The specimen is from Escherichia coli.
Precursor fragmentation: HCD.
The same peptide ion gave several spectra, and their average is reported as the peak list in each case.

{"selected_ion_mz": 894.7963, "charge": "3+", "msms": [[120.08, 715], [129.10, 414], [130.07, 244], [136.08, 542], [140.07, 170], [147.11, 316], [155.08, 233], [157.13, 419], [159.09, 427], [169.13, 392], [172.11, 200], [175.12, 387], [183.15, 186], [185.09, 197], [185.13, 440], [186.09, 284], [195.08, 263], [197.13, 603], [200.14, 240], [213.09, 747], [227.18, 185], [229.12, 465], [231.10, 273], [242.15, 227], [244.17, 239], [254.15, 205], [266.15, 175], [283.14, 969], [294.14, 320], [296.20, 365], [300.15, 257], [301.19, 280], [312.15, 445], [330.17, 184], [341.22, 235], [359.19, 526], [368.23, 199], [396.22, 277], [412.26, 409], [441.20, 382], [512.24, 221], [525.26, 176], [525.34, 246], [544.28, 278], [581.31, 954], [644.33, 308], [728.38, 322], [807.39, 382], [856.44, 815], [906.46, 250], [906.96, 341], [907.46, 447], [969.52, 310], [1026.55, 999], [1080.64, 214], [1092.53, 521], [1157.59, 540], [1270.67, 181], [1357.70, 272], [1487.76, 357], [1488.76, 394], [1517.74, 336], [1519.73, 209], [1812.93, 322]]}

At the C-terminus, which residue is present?
R = arginine.

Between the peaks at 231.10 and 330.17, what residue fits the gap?
The spacing of 99.07 matches valine (V), whose residue mass is 99.07.

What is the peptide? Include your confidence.
ETVEALNLPVVC[Carbamidomethyl]SLMGLGAFPATHR
Match confidence: 99%

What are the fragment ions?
{"1026.55": "y10+", "581.31": "y5+", "856.44": "y8+", "213.09": "b2-H2O+", "120.08": "immonium F", "1157.59": "y11+", "907.46": "y17++ 13C", "312.15": "b3-H2O+", "412.26": "ALNL internal", "175.12": "y1+", "441.20": "b4-H2O+", "296.20": "PVV internal", "906.96": "y17++", "1517.74": "y14+", "728.38": "y6+", "1812.93": "y17+", "969.52": "y9+", "231.10": "b2+", "1357.70": "y13+", "300.15": "VEA internal", "341.22": "LNL internal", "242.15": "LGA internal", "512.24": "b5-H2O+", "330.17": "b3+", "1270.67": "y12+"}